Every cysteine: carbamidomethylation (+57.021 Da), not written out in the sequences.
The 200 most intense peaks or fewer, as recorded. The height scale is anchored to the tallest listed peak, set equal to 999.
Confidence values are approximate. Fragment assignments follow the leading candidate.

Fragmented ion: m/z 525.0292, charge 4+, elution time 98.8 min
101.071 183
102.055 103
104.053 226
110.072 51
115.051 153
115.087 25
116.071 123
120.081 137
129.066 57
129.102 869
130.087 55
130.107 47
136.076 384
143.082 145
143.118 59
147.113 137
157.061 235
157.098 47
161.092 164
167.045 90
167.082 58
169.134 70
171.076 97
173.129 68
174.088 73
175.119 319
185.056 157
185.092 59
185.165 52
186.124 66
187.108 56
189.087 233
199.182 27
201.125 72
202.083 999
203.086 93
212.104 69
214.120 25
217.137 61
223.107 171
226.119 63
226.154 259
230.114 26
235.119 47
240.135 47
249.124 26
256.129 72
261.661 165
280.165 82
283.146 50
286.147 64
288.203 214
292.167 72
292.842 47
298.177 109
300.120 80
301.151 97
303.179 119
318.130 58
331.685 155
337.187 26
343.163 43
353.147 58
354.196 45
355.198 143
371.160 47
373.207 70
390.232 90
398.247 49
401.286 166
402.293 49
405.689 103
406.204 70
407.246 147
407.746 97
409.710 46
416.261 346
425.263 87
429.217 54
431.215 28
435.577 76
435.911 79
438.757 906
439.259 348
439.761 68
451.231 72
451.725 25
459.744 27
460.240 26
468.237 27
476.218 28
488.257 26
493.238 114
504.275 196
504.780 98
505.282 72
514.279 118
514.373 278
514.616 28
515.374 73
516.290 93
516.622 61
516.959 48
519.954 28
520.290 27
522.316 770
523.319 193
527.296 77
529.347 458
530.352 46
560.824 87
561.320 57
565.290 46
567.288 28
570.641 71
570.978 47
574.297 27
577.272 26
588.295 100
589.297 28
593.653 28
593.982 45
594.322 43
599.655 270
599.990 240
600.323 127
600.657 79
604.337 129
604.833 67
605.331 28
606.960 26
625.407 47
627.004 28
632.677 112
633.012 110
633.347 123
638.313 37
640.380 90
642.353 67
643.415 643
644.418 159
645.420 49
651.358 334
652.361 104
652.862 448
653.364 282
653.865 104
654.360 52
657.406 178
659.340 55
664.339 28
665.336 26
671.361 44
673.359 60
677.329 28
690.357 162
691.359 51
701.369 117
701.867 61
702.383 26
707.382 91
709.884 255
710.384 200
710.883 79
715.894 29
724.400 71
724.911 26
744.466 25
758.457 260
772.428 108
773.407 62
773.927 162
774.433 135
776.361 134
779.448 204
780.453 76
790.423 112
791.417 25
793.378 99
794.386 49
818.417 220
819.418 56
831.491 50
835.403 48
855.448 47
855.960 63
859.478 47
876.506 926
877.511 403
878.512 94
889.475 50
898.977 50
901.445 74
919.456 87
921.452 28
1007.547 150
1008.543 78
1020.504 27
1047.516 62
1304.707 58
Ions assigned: y(1) 175.119, y(2) 288.203, y(3) 425.263, y(4) 522.316, y(4) 2+ 261.661, y(5) 651.358, y(6) 779.448, y(6) 2+ 390.232, y(7) 876.506, y(7) 2+ 438.757, y(7) 3+ 292.842, y(8) 1007.547, y(8) 2+ 504.275, y(9) 2+ 560.824, y(10) 2+ 604.337, y(11) 1304.707, y(11) 2+ 652.862, y(11) 3+ 435.577, y(12) 2+ 709.884, y(13) 2+ 773.927, y(13) 3+ 516.290, y(14) 3+ 570.641, y(15) 2+ 898.977, y(15) 3+ 599.655, y(16) 3+ 632.677, b(2) 202.083, b(3) 301.151, b(7) 793.378, y(7)-NH3 859.478, y(12)-NH3 2+ 701.369, b(2)-NH3 185.056, b(4)-NH3 371.160, b(7)-NH3 776.361, a(2) 174.088, internal-PS-CO 157.098, internal-PS-H2O 167.082, internal-SL-CO 173.129, internal-PS 185.092, internal-NV-CO 186.124, internal-VS 187.108, internal-SL 201.125, internal-NP 212.104, internal-NV 214.120, internal-PK 226.154, internal-PH 235.119, internal-PSL-H2O 280.165, internal-YK 292.167, internal-PSL 298.177, internal-PKE-H2O 337.187, internal-PKE 355.198, internal-PSLM 429.217, internal-SYKN 493.238, internal-PSLMPK 654.360, imm E 102.055, imm M 104.053, imm H 110.072, imm Y 136.076, b(2) isotope 203.086, y(11) 3+ isotope 435.911, y(7) 2+ isotope 439.259, y(7) 2+ 2nd isotope 439.761, y(8) 2+ isotope 504.780, y(8) 2+ 2nd isotope 505.282, y(13) 3+ isotope 516.622, y(13) 3+ 2nd isotope 516.959, y(4) isotope 523.319, y(14) 3+ isotope 570.978, y(15) 3+ isotope 599.990, y(15) 3+ 2nd isotope 600.323, y(15) 3+ 3rd isotope 600.657, y(10) 2+ isotope 604.833, y(10) 2+ 2nd isotope 605.331, y(16) 3+ isotope 633.012, y(16) 3+ 2nd isotope 633.347, y(5) isotope 652.361, y(11) 2+ isotope 653.364, y(11) 2+ 2nd isotope 653.865, y(12)-NH3 2+ isotope 701.867, y(12) 2+ isotope 710.384, y(12) 2+ 2nd isotope 710.883, y(13) 2+ isotope 774.433, y(6) isotope 780.453, b(7) isotope 794.386, y(7) isotope 877.511, y(7) 2nd isotope 878.512, y(8) isotope 1008.543
Plausible peptides:
- SNVSYKNPSLMPKEPHIR, almost certain
PTMs: none
Chemical formula: C92H149N27O27S
Explained intensity: 57%
From protein: FACT complex subunit SPT16 (SUPT16H, Q9Y5B9)
Residues: 508-525
Taxon: Homo sapiens

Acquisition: Species of origin: Homo sapiens. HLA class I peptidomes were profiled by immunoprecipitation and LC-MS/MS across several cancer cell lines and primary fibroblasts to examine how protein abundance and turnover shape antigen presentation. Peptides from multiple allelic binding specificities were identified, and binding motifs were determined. Recorded for this sample: strain: HCC1937; material: cells; extract: HLA class I bound peptides (immunoprecipitation); method: Q Exactive. Fragmentation mode: HCD.